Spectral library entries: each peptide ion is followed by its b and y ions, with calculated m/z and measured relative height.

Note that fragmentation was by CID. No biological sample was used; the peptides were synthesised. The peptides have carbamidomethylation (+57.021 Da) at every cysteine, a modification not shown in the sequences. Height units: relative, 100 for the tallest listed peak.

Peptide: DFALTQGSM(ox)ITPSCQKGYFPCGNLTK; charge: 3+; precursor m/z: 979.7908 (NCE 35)
334.140,"5" b3
395.200,"2" y7^2
447.224,"4" b4
532.309,"2" y5
548.271,"5" b5
642.824,"3" y11^2
676.330,"4" b6
692.340,"2" y6
706.853,"2" y12^2
733.352,"3" b7
786.869,"7" y13^2
789.392,"15" y7
820.384,"4" b8
830.385,"4" y14^2
878.911,"100" y15^2
891.413,"4" b16^2
919.924,"3" b17^2
929.435,"42" y16^2
936.461,"13" y8
967.419,"10" b9
1001.456,"3" b18^2
1059.495,"13" y18^2
1074.990,"5" b19^2
1080.503,"9" b10
1099.524,"4" y9
1103.010,"15" y19^2
1123.516,"4" b20^2
1131.521,"47" y20^2
1156.546,"10" y10
1181.551,"11" b11
1195.551,"24" y21^2
1203.532,"1" b21^2
1246.074,"48" y22^2
1302.616,"6" y23^2
1338.135,"7" y24^2
1396.130,"2" b25^2
1525.666,"1" b14
1756.815,"1" y15

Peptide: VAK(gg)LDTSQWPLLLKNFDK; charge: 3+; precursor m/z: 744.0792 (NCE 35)
262.140,"3" y2
371.708,"1" b6^2
382.719,"1" y6^2
409.208,"4" y3
413.251,"33" b3
415.224,"5" b7^2
439.261,"3" y7^2
495.803,"3" y8^2
523.251,"10" y4
526.335,"15" b4
544.329,"36" y9^2
572.293,"7" b9^2
620.820,"5" b10^2
637.369,"14" y10^2
641.362,"8" b5
651.346,"21" y5
677.362,"7" b11^2
701.398,"11" y11^2
764.430,"10" y6
790.446,"4" b13^2
795.438,"21" y13^2
829.441,"5" b7
852.951,"100" y14^2
854.493,"1" b14^2
877.514,"12" y7
909.493,"100" y15^2
911.515,"7" b15^2
957.500,"12" b8
985.049,"7" b16^2
990.598,"7" y8
1030.562,"21" y16^2
1042.562,"14" b17^2
1066.081,"11" y17^2
1087.651,"33" y9
1143.579,"8" b9
1273.730,"4" y10

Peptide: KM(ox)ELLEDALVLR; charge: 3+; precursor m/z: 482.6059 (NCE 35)
175.119,"5" y1
250.681,"8" y4^2
286.200,"5" y5^2
288.203,"35" y2
316.178,"7" b5^2
343.713,"11" y6^2
380.699,"21" b6^2
387.271,"100" y3
405.180,"3" b3
408.235,"8" y7^2
438.213,"28" b7^2
464.777,"19" y8^2
473.731,"65" b8^2
500.355,"68" y4
518.264,"9" b4
521.319,"16" y9^2
530.273,"61" b9^2
571.393,"17" y5
579.807,"46" b10^2
631.348,"16" b5
636.349,"16" b11^2
686.420,"17" y6
760.391,"11" b6
815.462,"4" y7
875.418,"7" b7
946.455,"14" b8
1059.539,"2" b9

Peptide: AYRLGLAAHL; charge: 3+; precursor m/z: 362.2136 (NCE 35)
170.603,"4" y3^2
196.108,"3" b3^2
206.121,"14" y4^2
235.108,"7" b2
252.650,"4" b4^2
262.663,"18" y5^2
269.161,"8" y2
281.161,"15" b5^2
291.174,"3" y6^2
337.703,"61" b6^2
340.198,"28" y3
347.716,"4" y7^2
373.221,"6" b7^2
391.209,"7" b3
411.235,"100" y4
425.767,"86" y8^2
477.269,"15" b9^2
504.293,"8" b4
507.298,"66" y9^2
524.319,"15" y5
561.314,"23" b5
581.341,"8" y6
674.398,"11" b6

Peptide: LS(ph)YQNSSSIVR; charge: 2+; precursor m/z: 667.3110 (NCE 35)
274.187,"38" y2
281.090,"10" b2
381.709,"2" y7^2
387.271,"12" y3
444.153,"2" b3
445.738,"4" y8^2
474.303,"81" y4
527.270,"20" y9^2
561.336,"58" y5
572.212,"38" b4
610.769,"10" y10^2
648.367,"74" y6
686.255,"9" b5
762.410,"100" y7
773.287,"13" b6
860.319,"4" b7
890.469,"33" y8
947.351,"4" b8
1053.532,"15" y9
1060.435,"10" b9
1159.503,"13" b10

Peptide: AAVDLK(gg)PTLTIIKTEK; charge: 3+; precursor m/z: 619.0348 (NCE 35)
242.150,"3" b3
356.703,"2" b6^2
357.177,"4" b4
366.237,"1" y6^2
377.203,"4" y3
416.761,"3" y7^2
470.261,"5" b5
473.303,"2" y8^2
505.298,"4" y4
572.353,"100" y10^2
675.903,"2" b12^2
693.422,"33" y11^2
712.399,"6" b6
731.466,"4" y6
749.964,"32" y12^2
790.475,"1" b14^2
807.477,"92" y13^2
809.452,"2" b7
832.514,"6" y7
854.996,"3" b15^2
857.011,"45" y14^2
892.530,"1" y15^2
1023.583,"1" b9
1143.698,"9" y10

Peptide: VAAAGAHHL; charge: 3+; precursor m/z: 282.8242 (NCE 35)
171.113,"15" b2
267.643,"4" y5^2
303.161,"9" y6^2
338.680,"100" y7^2
358.185,"4" b8^2
374.198,"96" y8^2
406.220,"2" y3
534.278,"2" y5

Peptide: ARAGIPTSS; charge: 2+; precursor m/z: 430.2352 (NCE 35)
193.082,"10" y2
228.146,"3" b2
283.674,"4" b6^2
294.130,"2" y3
334.198,"3" b7^2
356.204,"11" b4
377.714,"46" b8^2
391.182,"90" y4
394.717,"2" y8^2
469.288,"100" b5
561.288,"2" y6
566.341,"2" b6
632.325,"2" y7
667.389,"21" b7
754.421,"4" b8

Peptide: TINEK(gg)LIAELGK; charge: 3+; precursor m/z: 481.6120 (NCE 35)
204.134,"2" y2
215.139,"11" b2
259.153,"2" y5^2
315.695,"14" y6^2
317.218,"5" y3
329.182,"2" b3
350.685,"3" b5^2
372.237,"4" y7^2
407.227,"18" b6^2
446.261,"15" y4
458.225,"6" b4
463.769,"23" b7^2
493.306,"2" y8^2
499.287,"6" b8^2
517.298,"68" y5
557.827,"4" y9^2
563.809,"2" b9^2
614.848,"100" y10^2
620.351,"4" b10^2
630.382,"38" y6
648.862,"1" b11^2
671.390,"2" y11^2
700.362,"5" b5
743.466,"7" y7
813.446,"15" b6
926.531,"1" b7

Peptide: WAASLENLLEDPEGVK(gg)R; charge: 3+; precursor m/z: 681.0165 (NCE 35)
258.124,"16" b2
258.666,"2" y3^2
329.161,"9" b3
400.225,"35" y6^2
416.193,"2" b4
417.257,"8" y2
457.738,"15" y7^2
516.325,"2" y3
522.259,"5" y8^2
529.277,"4" b5
573.347,"14" y4
578.801,"7" y9^2
635.344,"6" y10^2
658.320,"3" b6
692.365,"10" y11^2
702.389,"5" y5
756.886,"19" y12^2
772.362,"3" b7
799.442,"33" y6
813.428,"24" y13^2
856.944,"22" y14^2
885.446,"6" b8
892.463,"100" y15^2
914.469,"17" y7
927.981,"18" y16^2
933.965,"3" b16^2
998.531,"3" b9
1043.512,"12" y8
1127.573,"2" b10
1156.596,"4" y9
1242.600,"6" b11